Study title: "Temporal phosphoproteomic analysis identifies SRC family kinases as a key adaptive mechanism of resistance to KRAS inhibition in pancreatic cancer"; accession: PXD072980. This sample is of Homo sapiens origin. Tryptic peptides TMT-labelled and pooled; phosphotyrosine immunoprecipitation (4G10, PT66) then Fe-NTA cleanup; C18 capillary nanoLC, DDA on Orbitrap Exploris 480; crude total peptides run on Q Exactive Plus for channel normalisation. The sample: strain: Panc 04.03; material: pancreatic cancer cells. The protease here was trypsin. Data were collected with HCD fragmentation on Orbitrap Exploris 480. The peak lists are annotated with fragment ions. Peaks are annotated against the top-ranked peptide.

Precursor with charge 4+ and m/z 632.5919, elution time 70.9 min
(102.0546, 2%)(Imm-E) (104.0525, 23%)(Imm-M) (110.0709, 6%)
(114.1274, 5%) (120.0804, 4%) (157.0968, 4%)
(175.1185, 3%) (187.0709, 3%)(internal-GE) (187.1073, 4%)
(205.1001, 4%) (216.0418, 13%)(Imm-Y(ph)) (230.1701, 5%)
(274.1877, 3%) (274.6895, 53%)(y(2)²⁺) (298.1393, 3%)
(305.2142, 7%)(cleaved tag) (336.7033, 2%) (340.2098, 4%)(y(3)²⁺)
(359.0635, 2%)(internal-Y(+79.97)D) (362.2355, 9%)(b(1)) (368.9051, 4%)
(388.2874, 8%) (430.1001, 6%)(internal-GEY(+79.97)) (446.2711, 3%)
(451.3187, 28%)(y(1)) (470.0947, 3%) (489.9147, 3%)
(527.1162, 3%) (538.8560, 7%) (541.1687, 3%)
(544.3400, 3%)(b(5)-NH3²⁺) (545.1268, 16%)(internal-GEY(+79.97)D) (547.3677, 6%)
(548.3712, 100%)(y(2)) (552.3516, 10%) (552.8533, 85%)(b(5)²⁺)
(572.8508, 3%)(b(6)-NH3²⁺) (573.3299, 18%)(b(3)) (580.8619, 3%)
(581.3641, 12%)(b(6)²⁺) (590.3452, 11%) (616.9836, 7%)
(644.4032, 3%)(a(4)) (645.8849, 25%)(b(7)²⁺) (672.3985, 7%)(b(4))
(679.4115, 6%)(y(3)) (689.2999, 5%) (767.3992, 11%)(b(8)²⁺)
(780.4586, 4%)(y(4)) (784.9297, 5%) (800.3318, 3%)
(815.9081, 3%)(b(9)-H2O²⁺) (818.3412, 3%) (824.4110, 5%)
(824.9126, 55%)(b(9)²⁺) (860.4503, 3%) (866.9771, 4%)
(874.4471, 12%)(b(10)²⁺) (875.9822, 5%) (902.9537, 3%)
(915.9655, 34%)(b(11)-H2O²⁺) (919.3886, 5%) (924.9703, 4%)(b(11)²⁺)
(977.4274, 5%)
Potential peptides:
1. (+304.21)-GPNVK(+304.21)GEY(+79.97)DVTMPK(+304.21) | firm, 99%
Molecular formula: C91[13C]21H183N20[15N]6O34PS | Explained intensity: 78% | Observed mass: 2526.338 Da | Order not fixed by the main ion series: P2-N3